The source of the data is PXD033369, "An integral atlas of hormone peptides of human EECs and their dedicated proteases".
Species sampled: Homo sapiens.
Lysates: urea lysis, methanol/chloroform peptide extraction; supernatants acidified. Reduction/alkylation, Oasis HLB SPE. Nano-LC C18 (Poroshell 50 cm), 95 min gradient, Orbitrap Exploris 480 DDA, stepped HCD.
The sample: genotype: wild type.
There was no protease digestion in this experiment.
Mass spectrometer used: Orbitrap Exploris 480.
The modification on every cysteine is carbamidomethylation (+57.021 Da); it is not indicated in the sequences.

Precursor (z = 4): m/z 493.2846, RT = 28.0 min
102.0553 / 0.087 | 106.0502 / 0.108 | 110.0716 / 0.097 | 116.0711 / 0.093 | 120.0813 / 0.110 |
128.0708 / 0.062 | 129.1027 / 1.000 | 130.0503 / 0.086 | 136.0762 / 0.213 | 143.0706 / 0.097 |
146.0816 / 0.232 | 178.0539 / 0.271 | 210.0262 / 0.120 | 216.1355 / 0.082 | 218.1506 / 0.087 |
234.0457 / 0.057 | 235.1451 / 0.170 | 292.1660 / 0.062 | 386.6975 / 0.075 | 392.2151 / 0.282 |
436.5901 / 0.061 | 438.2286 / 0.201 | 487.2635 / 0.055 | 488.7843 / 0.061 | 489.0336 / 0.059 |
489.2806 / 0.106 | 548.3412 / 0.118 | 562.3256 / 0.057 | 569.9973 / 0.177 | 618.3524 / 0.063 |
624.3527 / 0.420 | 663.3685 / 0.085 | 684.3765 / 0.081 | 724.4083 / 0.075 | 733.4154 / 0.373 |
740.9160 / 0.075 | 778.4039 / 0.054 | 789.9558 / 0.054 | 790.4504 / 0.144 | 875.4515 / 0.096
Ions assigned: y2 = 218.1506, y4 = 392.2151, y6 = 562.3256, y7 = 663.3685, y8 = 778.4039, y9 = 875.4515, y9²⁺ = 438.2286, y13²⁺ = 684.3765, y14²⁺ = 740.9160, y15²⁺ = 790.4504, y16³⁺ = 569.9973, y17³⁺ = 624.3527, b9²⁺ = 548.3412, b11³⁺ = 436.5901, b13²⁺ = 733.4154, b13³⁺ = 489.2806, b14²⁺ = 789.9558, b13-H2O²⁺ = 724.4083, a2 = 235.1451, precursor-H2O⁴⁺ = 488.7843, precursor-NH3⁴⁺ = 489.0336, internal-SK = 216.1355, internal-YK = 292.1660, Imm-H = 110.0716, Imm-Y = 136.0762
Call: VYKVLKQVHPDTGISSKA (prob. 99%)
Elemental formula: C89H148N24O26 | Theoretical neutral mass: 1969.0997 Da | Matched intensity: 57% | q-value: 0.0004 | Observed mass: 1969.109 Da | Order taken from the database: K6-H9, K17-A18